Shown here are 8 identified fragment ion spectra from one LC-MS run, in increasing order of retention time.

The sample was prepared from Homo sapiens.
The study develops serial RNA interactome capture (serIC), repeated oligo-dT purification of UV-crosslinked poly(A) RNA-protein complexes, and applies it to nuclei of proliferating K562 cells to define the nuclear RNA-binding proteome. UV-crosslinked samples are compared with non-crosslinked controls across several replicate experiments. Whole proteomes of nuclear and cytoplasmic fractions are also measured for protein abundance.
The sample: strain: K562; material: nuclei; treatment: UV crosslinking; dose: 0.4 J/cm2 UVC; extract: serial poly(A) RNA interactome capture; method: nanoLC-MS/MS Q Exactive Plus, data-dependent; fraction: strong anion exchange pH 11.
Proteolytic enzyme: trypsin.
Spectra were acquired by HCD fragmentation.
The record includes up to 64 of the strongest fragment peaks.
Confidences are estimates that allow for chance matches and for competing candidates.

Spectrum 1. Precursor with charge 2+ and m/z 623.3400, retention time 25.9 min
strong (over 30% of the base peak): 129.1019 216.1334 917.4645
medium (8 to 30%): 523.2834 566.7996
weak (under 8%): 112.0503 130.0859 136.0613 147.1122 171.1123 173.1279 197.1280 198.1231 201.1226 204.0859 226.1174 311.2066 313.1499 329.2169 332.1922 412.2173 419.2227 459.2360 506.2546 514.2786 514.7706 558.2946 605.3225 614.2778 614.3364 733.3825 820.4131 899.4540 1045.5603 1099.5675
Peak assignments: y1 +K (147.1122) | y3 +GQ (332.1922) | y4 +S (419.2227) | y5 +S (506.2546) | y6 +V (605.3225) | y7 +Q (733.3825) | y8 +S (820.4131) | y9 +P (917.4645) | y9²⁺ (459.2360) | y10 +K (1045.5603) | y10²⁺ (523.2834) | y11²⁺ +S (566.7996) | b2 +LS (201.1226) | b3 +K (329.2169) | b11 (1099.5675) | y1-H2O (129.1019) | y1-NH3 (130.0859) | y9-H2O (899.4540) | y10-H2O²⁺ (514.2786) | y10-NH3²⁺ (514.7706) | b3-H2O (311.2066) | a2 (173.1279) | precursor-H2O²⁺ (614.3364) | internal SK-H2O (198.1231) | internal SK (216.1334) | internal PSQ (313.1499) | internal PSQV (412.2173)
Best hit: LSKPSQVSSGQK 0.99
Modifications: none | Matched intensity: 96% | Organism: Homo sapiens

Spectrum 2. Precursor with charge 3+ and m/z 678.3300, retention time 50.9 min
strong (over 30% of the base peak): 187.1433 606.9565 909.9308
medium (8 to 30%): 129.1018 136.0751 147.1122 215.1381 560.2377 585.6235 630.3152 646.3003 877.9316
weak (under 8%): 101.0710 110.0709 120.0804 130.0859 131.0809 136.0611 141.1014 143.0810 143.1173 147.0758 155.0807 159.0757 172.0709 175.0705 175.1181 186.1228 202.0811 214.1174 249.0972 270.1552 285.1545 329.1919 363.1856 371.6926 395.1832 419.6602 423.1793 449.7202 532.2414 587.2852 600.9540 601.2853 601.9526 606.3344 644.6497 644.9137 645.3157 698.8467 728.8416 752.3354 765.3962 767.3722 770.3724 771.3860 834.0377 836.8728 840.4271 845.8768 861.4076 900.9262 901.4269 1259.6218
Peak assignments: y1 +K (147.1122) | y3 +SE (363.1856) | y6 +PAD (646.3003) | y12²⁺ (698.8467) | y13²⁺ +H (767.3722) | y15²⁺ +GM (861.4076) | y16²⁺ +P (909.9308) | y16³⁺ (606.9565) | y17³⁺ +L (644.6497) | b2 +TL (215.1381) | y1-H2O (129.1018) | y1-NH3 (130.0859) | y16-CH4SO²⁺ (877.9316) | y16-H2O²⁺ (900.9262) | y16-NH3²⁺ (901.4269) | a2 (187.1433) | internal PG (155.0807) | internal PGMH (423.1793) | internal PGMHH (560.2377) | immonium Q (101.0710) | immonium H (110.0709)
Best hit: TLPGMHHPIQM[+15.9949]KPADSEK 0.90
Modifications: oxidation on M11 | Matched intensity: 70% | Organism: Homo sapiens

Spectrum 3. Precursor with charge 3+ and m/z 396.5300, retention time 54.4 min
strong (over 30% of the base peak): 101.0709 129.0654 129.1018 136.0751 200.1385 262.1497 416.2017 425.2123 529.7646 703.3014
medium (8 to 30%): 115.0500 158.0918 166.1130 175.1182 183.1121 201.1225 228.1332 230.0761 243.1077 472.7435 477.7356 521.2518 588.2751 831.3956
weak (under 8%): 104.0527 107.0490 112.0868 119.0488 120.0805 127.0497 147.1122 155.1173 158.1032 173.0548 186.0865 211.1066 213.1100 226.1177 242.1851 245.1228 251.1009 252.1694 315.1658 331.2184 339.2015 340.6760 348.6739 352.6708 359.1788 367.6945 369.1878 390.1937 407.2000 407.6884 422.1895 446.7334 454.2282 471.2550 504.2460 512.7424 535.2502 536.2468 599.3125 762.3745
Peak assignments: y1 +R (175.1182) | y2 +S (262.1497) | y3 +Y (425.2123) | y3²⁺ (213.1100) | y4 +Y (588.2751) | y5 +D (703.3014) | y6 +K (831.3956) | y6²⁺ (416.2017) | y7²⁺ +L (472.7435) | y8²⁺ +N (529.7646) | b2 +GA (129.0654) | b3 +N (243.1077) | b6 +LKD (599.3125) | b7 +Y (762.3745) | y1-NH3 (158.0918) | y2-NH3 (245.1228) | y3-H2O (407.2000) | y6-NH3²⁺ (407.6884) | y8-NH3²⁺ (521.2518) | a2 (101.0709) | precursor-H2O³⁺ (390.1937) | internal AN (186.0865) | internal NL-CO (200.1385) | internal NL (228.1332) | internal LK (242.1851) | internal YS (251.1009) | internal NLKD (471.2550) | immonium R-NH3 (112.0868) | immonium Y (136.0751)
Best hit: GANLKDYYSR as its M+1 isotope 0.90
Modifications: none | Matched intensity: 74% | Organism: Homo sapiens

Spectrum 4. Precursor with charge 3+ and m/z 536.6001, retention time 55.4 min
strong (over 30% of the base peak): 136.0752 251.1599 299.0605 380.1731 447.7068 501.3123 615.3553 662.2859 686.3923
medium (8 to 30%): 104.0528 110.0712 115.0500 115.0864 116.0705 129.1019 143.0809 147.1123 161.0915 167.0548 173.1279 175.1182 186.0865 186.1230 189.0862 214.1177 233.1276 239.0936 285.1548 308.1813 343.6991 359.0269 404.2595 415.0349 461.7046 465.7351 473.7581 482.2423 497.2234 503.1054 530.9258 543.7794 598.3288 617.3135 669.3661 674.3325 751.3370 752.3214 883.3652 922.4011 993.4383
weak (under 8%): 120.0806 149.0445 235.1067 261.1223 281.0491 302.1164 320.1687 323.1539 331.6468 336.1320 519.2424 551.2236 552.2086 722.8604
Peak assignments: y1 +R (175.1182) | y3 +TK (404.2595) | y4 +P (501.3123) | y4²⁺ (251.1599) | y5 +N (615.3553) | y5²⁺ (308.1813) | y6 +A (686.3923) | y6²⁺ (343.6991) | y8²⁺ +PY (473.7581) | b2 +GG (115.0500) | b6 (662.2859) | b6²⁺ (331.6468) | b7²⁺ +P (380.1731) | b8 +Y (922.4011) | b8²⁺ (461.7046) | b9 +A (993.4383) | b9²⁺ (497.2234) | y5-NH3 (598.3288) | y6-NH3 (669.3661) | precursor-NH3³⁺ (530.9258) | internal AN (186.0865) | internal PY-CO (233.1276) | internal YA (235.1067) | internal PY (261.1223) | immonium F (120.0806) | immonium Y (136.0752)
Best hit: GGN[+0.9840]RFEPYANPTKR 0.99
Modifications: deamidation on N3 | Matched intensity: 48% | Organism: Homo sapiens

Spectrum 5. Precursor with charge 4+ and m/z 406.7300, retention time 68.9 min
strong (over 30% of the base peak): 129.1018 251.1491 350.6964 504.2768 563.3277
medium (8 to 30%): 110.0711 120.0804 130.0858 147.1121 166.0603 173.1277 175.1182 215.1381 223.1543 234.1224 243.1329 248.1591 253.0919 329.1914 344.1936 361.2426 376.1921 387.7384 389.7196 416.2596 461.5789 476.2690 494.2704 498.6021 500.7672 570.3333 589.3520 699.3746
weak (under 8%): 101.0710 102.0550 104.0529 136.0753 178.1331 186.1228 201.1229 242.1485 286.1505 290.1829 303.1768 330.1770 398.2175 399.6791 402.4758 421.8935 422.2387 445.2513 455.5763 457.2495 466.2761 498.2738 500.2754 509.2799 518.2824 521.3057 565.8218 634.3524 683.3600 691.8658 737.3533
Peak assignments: y1 +K (147.1121) | y2 +T (248.1591) | y3 +L (361.2426) | y4 +D (476.2690) | y5 +L (589.3520) | y7²⁺ +GK (387.7384) | y8²⁺ +N[+0.9840] (445.2513) | y9²⁺ +Q (509.2799) | y10²⁺ +I (565.8218) | y11²⁺ +H (634.3524) | y12²⁺ +D (691.8658) | y12³⁺ (461.5789) | y13³⁺ +K (504.2768) | b4 (494.2704) | b9²⁺ (518.2824) | b11³⁺ +LD (421.8935) | y1-H2O (129.1018) | y1-NH3 (130.0858) | y9-H2O²⁺ (500.2754) | y9-NH3²⁺ (500.7672) | a4 (466.2761) | precursor-NH3⁴⁺ (402.4758) | immonium Q (101.0710) | immonium H (110.0711)
Best hit: IKDHIQN[+0.9840]GKLDLTK 0.98
Modifications: deamidation on N7 | Matched intensity: 34% | Organism: Homo sapiens

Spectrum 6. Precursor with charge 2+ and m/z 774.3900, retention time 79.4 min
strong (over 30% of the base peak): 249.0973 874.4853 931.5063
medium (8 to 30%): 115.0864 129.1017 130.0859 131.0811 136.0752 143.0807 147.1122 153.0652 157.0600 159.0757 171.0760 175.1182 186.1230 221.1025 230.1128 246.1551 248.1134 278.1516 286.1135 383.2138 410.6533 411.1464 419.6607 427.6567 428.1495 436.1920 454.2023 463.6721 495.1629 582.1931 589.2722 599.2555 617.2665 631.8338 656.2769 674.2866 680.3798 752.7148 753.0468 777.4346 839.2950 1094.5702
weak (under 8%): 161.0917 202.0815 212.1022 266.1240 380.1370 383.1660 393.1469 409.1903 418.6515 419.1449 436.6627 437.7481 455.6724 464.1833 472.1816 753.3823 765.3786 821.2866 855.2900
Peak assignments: y1 +R (175.1182) | y2 +A (246.1551) | y3 +H (383.2138) | y6 +PSL (680.3798) | y7 +P (777.4346) | y8 +P (874.4853) | y8²⁺ (437.7481) | y9 +G (931.5063) | y10 +Y (1094.5702) | y12²⁺ +PA (631.8338) | b5 (286.1135) | b6 +P (383.1660) | b7 +A (454.2023) | b8 +Y (617.2665) | b9 +G (674.2866) | b7-H2O (436.1920) | b8-H2O (599.2555) | b9-H2O (656.2769) | a8 (589.2722) | precursor-H2O²⁺ (765.3786) | internal GGP (212.1022) | immonium Y (136.0752)
Best hit: GGGGGPAYGPPPSLHAR 0.99
Modifications: none | Matched intensity: 50% | Organism: Homo sapiens

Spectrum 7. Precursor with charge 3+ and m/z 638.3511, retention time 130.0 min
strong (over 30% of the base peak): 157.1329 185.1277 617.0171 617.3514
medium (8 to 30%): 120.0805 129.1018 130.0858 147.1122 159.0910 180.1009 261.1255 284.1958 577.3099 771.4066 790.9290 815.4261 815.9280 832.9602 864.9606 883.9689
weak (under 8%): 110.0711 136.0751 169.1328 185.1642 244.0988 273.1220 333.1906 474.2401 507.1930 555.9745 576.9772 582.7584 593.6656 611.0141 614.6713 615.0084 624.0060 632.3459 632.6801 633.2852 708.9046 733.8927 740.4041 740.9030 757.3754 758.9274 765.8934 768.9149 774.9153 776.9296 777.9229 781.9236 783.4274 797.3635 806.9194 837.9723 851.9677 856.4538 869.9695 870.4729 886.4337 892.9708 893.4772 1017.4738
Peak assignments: y1 +K (147.1122) | y2 +W (333.1906) | y12²⁺ (765.8934) | y13²⁺ +V (815.4261) | y14²⁺ +V (864.9606) | y14³⁺ (576.9772) | y15³⁺ +L (614.6713) | b2 +AL (185.1277) | b3 +V (284.1958) | b13²⁺ (740.4041) | b14²⁺ +T (790.9290) | b15²⁺ +W (883.9689) | y1-H2O (129.1018) | y1-NH3 (130.0858) | y12-CH4SO²⁺ (733.8927) | y12-NH3²⁺ (757.3754) | y13-CH4SO²⁺ (783.4274) | y13-NH3²⁺ (806.9194) | y14-CH4SO²⁺ (832.9602) | y14-NH3²⁺ (856.4538) | b14-H2O²⁺ (781.9236) | a2 (157.1329) | precursor-CH4SO³⁺ (617.0171) | precursor-H2O³⁺ (632.3459) | precursor-NH3³⁺ (632.6801) | immonium W (159.0910) | y14³⁺ 13C (577.3099) | y15³⁺ 13C (615.0084) | precursor-CH4SO³⁺ 13C (617.3514) | b13²⁺ 13C (740.9030) | y13²⁺ 13C (815.9280)
Best hit: ALVVEM[+15.9949]SRPRPLNTWK 0.90
Modifications: oxidation on M6 | Matched intensity: 77% | Organism: Homo sapiens

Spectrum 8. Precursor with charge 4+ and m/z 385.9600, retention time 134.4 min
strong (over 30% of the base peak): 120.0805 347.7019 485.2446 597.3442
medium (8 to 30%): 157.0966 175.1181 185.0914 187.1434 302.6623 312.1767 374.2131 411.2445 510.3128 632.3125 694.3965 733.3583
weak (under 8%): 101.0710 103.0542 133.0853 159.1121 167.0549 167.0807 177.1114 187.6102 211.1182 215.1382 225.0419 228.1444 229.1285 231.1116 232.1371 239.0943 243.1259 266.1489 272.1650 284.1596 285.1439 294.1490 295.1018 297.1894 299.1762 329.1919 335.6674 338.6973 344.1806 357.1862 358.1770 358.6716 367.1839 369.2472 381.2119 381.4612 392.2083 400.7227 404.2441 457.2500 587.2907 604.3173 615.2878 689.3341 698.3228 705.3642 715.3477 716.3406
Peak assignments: y1 +R (175.1181) | y2 +H (312.1767) | y3 +V (411.2445) | y4 +V (510.3128) | y5 +S (597.3442) | y5²⁺ (299.1762) | y6 +P (694.3965) | y6²⁺ (347.7019) | y6³⁺ (232.1371) | y7²⁺ +L (404.2441) | b2 +AR (228.1444) | b3 +E (357.1862) | b4 +Q (485.2446) | b4²⁺ (243.1259) | b5 +F (632.3125) | b6 +T (733.3583) | b6²⁺ (367.1839) | y6-H2O²⁺ (338.6973) | b2-NH3 (211.1182) | b5-NH3 (615.2878) | b6-H2O (715.3477) | b6-H2O²⁺ (358.1770) | b6-NH3²⁺ (358.6716) | a3 (329.1919) | a4 (457.2500) | a5 (604.3173) | a6 (705.3642) | precursor-H2O⁴⁺ (381.2119) | precursor-NH3⁴⁺ (381.4612) | internal PS-CO (157.0966) | internal PS-H2O (167.0807) | internal PS (185.0914) | internal TL-CO (187.1434) | internal TL (215.1382) | internal PSV-H2O (266.1489) | internal PSV (284.1596) | immonium Q (101.0710) | immonium F (120.0805)
Best hit: AREQFTLPSVVHR as its M+1 isotope 0.90
Modifications: none | Matched intensity: 81% | Organism: Homo sapiens